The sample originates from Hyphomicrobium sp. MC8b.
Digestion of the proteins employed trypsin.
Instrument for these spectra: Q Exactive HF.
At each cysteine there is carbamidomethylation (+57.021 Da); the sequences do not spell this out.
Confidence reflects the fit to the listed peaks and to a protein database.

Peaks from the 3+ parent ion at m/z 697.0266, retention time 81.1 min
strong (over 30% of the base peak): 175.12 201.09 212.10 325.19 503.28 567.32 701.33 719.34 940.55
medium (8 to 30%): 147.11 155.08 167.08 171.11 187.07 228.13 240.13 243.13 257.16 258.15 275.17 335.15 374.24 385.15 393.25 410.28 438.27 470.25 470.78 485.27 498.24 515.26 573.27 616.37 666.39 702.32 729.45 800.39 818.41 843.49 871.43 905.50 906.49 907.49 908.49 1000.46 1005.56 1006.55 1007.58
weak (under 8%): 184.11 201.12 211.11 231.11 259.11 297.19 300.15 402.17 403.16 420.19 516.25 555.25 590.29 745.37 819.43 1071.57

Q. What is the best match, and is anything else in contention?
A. QFGSIGEVAEMPNLIEVQK
Chance of being right: 99%

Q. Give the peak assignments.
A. 147.11 = y1, 275.17 = y2, 374.24 = y3, 503.28 = y4, 616.37 = y5, 729.45 = y6, 843.49 = y7, 940.55 = y8, 470.78 = y8^2, 1071.57 = y9, 420.19 = b4, 590.29 = b6, 719.34 = b7, 818.41 = b8, 257.16 = y2-H2O, 258.15 = y2-NH3, 485.27 = y4-H2O, 259.11 = b2-NH3, 402.17 = b4-H2O, 403.16 = b4-NH3, 515.26 = b5-H2O, 516.25 = b5-NH3, 573.27 = b6-NH3, 701.33 = b7-H2O, 702.32 = b7-NH3, 800.39 = b8-H2O, 871.43 = b9-H2O, 1000.46 = b10-H2O, 171.11 = internal IG, 184.11 = internal PN-CO, 187.07 = internal GE, 201.09 = internal AE, 201.12 = internal SI, 212.10 = internal PN, 228.13 = internal NL, 243.13 = internal IE, 300.15 = internal IGE, 325.19 = internal PNL, 438.27 = internal PNLI

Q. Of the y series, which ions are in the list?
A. y1, y2, y3, y4, y5, y6, y7, y8 and y9.

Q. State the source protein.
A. DNA-directed RNA polymerase subunit beta (rpoB, N0BCF3, Hyphomicrobium denitrificans), residues 14 to 32.

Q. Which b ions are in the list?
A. b4, b6, b7 and b8.

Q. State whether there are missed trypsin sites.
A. Missed sites: 0.